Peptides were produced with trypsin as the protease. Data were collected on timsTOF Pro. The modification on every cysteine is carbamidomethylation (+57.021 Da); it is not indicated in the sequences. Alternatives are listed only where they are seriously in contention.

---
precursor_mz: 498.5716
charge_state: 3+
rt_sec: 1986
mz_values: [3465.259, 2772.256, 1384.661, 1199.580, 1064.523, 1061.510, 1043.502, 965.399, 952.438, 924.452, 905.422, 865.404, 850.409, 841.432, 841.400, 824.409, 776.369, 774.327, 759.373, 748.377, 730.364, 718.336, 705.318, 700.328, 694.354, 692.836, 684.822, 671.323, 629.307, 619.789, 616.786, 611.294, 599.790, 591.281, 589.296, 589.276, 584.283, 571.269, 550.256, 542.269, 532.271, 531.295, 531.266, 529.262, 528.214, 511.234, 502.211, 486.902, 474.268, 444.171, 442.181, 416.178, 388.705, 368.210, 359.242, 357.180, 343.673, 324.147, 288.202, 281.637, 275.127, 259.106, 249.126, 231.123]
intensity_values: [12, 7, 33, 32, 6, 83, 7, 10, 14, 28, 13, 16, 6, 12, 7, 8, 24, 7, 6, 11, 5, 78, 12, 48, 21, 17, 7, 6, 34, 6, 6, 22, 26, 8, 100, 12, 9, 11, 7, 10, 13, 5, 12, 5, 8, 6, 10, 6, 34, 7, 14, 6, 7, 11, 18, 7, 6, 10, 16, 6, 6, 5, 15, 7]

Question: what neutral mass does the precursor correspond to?
First m/z − 1.00728, then × 3: 1492.693 Da.

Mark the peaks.
m/z 288.202: y2
m/z 359.242: y3
m/z 474.268: y4
m/z 502.211: b8-NH3++
m/z 542.269: b4
m/z 550.256: y9++
m/z 589.296: y5
m/z 611.294: b5-H2O
m/z 629.307: b5
m/z 700.328: y6-H2O
m/z 718.336: y6
m/z 748.377: a6
m/z 776.369: b6
m/z 865.404: y7
m/z 905.422: b7
m/z 952.438: y8

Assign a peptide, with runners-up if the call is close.
KHEFSFEDDAIR - 0.99

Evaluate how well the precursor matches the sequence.
Theory gives m/z 498.5722; the error is then -1.1 ppm.